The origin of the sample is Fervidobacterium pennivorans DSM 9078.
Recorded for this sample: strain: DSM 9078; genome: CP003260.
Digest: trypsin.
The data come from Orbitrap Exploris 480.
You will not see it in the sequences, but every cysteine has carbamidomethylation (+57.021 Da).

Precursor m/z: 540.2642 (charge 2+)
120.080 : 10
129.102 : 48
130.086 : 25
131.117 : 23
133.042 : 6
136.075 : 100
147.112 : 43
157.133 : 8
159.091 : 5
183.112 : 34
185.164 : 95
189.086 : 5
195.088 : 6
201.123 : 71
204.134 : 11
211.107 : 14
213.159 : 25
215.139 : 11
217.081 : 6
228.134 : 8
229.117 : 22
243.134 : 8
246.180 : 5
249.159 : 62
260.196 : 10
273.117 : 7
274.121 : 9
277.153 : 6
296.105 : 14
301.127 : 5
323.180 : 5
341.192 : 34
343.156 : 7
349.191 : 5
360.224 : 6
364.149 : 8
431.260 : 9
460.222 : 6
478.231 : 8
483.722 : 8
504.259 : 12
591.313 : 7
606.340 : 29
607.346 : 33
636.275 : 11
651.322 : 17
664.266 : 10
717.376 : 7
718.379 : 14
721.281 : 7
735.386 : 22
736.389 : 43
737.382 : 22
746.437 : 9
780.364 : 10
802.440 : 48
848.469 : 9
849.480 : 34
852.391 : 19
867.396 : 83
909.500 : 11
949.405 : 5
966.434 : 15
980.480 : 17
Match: LNDMKEAMK
How sure: 90%
Mods: none
Mass error: -1.2 ppm
Intensity explained: 16%
Precursor neutral mass: 1078.514 Da
Specificity: one end was not made by the enzyme
Peaks accounted for:
129.102,y1-H2O
130.086,y1-NH3
147.112,y1
211.107,b2-NH3
228.134,b2
343.156,b3
349.191,y3
460.222,y4-H2O
478.231,y4
483.722,y8²⁺
852.391,y7
949.405,y8-NH3
966.434,y8